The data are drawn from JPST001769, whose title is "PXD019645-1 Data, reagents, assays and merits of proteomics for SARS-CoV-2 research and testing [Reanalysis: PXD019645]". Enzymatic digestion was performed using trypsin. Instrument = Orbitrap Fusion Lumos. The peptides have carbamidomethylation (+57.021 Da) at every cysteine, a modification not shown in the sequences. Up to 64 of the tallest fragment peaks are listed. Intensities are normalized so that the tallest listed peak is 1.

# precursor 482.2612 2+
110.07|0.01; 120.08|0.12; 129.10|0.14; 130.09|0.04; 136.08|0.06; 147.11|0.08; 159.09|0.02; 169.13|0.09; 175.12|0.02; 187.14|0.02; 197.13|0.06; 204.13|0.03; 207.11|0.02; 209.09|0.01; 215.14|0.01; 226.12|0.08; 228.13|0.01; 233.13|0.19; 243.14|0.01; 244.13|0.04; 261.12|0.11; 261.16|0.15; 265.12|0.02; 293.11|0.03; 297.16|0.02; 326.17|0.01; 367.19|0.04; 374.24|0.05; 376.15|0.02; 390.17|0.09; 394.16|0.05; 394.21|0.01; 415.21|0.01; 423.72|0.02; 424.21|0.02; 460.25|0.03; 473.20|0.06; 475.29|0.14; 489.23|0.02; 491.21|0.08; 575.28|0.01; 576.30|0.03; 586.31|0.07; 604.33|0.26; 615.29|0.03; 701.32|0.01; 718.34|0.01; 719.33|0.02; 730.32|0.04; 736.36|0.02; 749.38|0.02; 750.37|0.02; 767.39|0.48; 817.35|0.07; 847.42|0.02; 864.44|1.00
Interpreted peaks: 147.11 -> y1 +K, 261.16 -> y2 +N, 374.24 -> y3 +L, 475.29 -> y4 +T, 604.33 -> y5 +E, 767.39 -> y6 +Y, 864.44 -> y7 +P, 197.13 -> b2 +VP, 489.23 -> b4 +YE, 129.10 -> y1-H2O, 130.09 -> y1-NH3, 243.14 -> y2-H2O, 244.13 -> y2-NH3, 749.38 -> y6-H2O, 750.37 -> y6-NH3, 847.42 -> y7-NH3, 423.72 -> y7-H2O++, 424.21 -> y7-NH3++, 169.13 -> a2, 187.14 -> internal TL-CO, 215.14 -> internal TL, 228.13 -> internal LN, 233.13 -> internal PY-CO, 261.12 -> internal PY, 265.12 -> internal YE-CO, 293.11 -> internal YE, 376.15 -> internal YET-H2O, 390.17 -> internal PYE, 394.16 -> internal YET, 491.21 -> internal PYET, 718.34 -> internal PYETLN, 136.08 -> Imm-Y
Ranking:
1. VPYETLNK | 99%
Mods: none | Precursor error: +0.6 ppm | Bond coverage: 7 of 7 | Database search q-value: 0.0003